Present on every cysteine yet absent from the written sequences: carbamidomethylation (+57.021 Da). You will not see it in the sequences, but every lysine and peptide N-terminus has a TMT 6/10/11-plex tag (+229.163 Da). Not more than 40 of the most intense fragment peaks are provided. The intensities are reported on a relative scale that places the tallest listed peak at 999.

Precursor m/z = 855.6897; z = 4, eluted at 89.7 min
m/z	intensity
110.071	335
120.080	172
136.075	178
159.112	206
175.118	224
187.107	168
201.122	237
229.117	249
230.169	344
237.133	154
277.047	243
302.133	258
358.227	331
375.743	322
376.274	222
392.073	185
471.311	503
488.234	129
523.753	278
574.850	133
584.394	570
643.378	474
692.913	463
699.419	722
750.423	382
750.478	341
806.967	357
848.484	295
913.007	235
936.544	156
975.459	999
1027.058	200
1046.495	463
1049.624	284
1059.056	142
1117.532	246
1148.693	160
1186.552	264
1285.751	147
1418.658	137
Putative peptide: no reliable match

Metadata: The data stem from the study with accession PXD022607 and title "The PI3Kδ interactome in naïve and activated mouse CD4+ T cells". Sample: Mus musculus. The sample: material: CD4+ T cell blasts; extract: streptavidin affinity purification; mixed: p110δ-AviTag vs control pull-down, unstimulated vs TCR-stimulated. The protein sample was treated with trypsin for digestion. Spectra were acquired by HCD fragmentation; the instrument was Q Exactive Plus.